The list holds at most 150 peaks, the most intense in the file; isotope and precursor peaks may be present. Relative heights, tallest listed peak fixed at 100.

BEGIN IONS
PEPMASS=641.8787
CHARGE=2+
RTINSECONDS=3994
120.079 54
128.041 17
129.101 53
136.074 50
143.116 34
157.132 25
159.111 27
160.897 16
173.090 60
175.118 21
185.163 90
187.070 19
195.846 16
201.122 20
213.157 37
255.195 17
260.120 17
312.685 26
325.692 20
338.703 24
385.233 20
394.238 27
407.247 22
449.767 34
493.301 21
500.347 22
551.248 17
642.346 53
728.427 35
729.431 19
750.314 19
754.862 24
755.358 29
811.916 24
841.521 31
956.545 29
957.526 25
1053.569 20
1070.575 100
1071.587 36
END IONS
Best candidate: LVNDLNNVLLR
Match probability: 0.99
Modifications: none | Calculated mass: 1281.7405 Da | Error: +1.8 ppm | Explained intensity: 35% | Cleavages seen: 6 of 10 | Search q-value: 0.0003 | Measured neutral mass: 1281.743 Da | Order not shown by the fragments: L1-V2, V8-L10
Peaks accounted for:
175.118 y1
185.163 a2
213.157 b2
500.347 y4
728.427 y6
729.431 y6 13C
841.521 y7
956.545 y8
1053.569 y9-NH3
1070.575 y9
1071.587 y9 13C

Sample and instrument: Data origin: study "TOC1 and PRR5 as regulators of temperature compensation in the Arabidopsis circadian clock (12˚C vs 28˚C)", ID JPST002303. Organism: Arabidopsis thaliana. The protease used was trypsin. Instrument: Orbitrap Exploris 480; fragmentation: HCD.